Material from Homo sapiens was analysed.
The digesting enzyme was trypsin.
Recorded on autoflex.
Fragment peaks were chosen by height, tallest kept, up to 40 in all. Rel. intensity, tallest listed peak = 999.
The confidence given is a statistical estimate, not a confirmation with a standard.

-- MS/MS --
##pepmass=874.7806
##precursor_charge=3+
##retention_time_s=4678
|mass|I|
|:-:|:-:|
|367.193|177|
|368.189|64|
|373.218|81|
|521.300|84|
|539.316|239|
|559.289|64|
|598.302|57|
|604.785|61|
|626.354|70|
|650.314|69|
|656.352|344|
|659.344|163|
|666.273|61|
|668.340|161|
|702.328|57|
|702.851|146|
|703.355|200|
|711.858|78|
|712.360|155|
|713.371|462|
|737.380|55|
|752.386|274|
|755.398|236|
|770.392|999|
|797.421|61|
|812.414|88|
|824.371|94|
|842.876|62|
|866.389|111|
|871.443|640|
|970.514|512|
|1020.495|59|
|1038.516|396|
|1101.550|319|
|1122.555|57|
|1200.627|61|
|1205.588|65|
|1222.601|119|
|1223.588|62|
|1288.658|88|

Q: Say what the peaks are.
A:
- 373.218: y3 +PTR
- 559.289: y4 +W
- 656.352: y5 +P
- 713.371: y6 +G
- 770.392: y7 +G
- 871.443: y8 +T
- 970.514: y9 +V
- 1101.550: y10 +M
- 1200.627: y11 +V
- 539.316: b6
- 626.354: b7 +S
- 755.398: b8 +E
- 812.414: b9 +G
- 1038.516: b11 +PE
- 1222.601: b13 +PS
- 752.386: y7-H2O
- 521.300: b6-H2O
- 737.380: b8-H2O
- 1020.495: b11-H2O

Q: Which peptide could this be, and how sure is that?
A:
1. LTGPGLSEGPEPSISVMVTGGPWPTR, probability 99%

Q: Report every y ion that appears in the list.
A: y3, y4, y5, y6, y7, y8, y9, y10 and y11.